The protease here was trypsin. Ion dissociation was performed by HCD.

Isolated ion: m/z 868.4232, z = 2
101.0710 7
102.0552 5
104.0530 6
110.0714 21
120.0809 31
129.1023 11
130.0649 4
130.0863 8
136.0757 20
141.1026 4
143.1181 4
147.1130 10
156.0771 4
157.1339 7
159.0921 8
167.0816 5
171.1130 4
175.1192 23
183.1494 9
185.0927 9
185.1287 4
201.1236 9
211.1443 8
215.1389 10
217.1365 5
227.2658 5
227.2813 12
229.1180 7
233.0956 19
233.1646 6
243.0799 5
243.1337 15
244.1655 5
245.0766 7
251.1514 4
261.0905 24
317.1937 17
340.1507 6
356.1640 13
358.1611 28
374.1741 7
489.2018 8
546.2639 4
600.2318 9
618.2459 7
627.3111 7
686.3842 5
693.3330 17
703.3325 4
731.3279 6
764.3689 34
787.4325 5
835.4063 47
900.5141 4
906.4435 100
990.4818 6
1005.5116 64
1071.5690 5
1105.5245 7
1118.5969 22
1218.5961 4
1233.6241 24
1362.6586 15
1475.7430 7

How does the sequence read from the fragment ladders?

The precursor's neutral mass is 1734.832 Da, given m/z 868.4232 and charge 2+.

y ladder, starting at 19.018 for water plus a proton, read from the C-terminus:
y1 175.1192: +156.1014 = R
y3 317.1937: +142.0745 = perhaps A + A
y5 546.2639: +229.0702 = tentatively D + N, order unknown
y6 693.3330: +147.0691 = F
y7 764.3689: +71.0359 = A
y8 835.4063: +71.0374 = A
y9 906.4435: +71.0372 = A
y10 1005.5116: +99.0681 = V
y11 1118.5969: +113.0853 = L/I
y12 1233.6241: +115.0272 = D
y13 1362.6586: +129.0345 = E
y14 1475.7430: +113.0844 = L/I
Delta (MH+ - last y): 260.10 = tentatively E + M, or P + Y, order unknown

Start at 1.007 (a proton) and follow the b series from the N-terminus:
b2 261.0905: +260.0832 = tentatively E + M, order unknown
b3 374.1741: +113.0836 = L/I
b5 618.2459: +244.0718 = tentatively D + E, or M(+15.99) + P, order unknown
b6 731.3279: +113.0820 = L/I

What the steps support is [gap 260.0832]LEDLVAAAF[gap 229.0702][gap 142.0745]R; they leave the rest open. L is written for L/I.

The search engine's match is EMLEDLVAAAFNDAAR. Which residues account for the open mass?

260.0832 = EM (calculated 260.083)
229.0702 = ND (calculated 229.070)
142.0745 = AA (calculated 142.074)
Whole peptide: calculated 1734.825 Da, measured 1734.832.

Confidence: confident
Peak annotations: 906.4435 y9+ | 1005.5116 y10+ | 835.4063 y8+ | 764.3689 y7+ | 120.0809 imm. F | 358.1611 int(LED) | 261.0905 b2+ | 1233.6241 y12+ | 175.1192 y1+ | 1118.5969 y11+ | 233.0956 a2+ | 317.1937 y3+ | 693.3330 y6+ | 1362.6586 y13+ | 243.1337 int(LE) | 356.1640 b3-H2O+ | 215.1389 int(LE-CO) | 600.2318 b5-H2O+ | 201.1236 int(DL-CO) | 489.2018 int(MLED) | 374.1741 b3+ | 1475.7430 y14+ | 618.2459 b5+ | 245.0766 int(ED) | 229.1180 int(DL) | 104.0530 imm. M | 340.1507 int(LED-H2O) | 731.3279 b6+ | 243.0799 b2-H2O+ | 102.0552 a1+ | 546.2639 y5+ | 143.1181 int(VA-CO) | 171.1130 int(VA) | 703.3325 a6+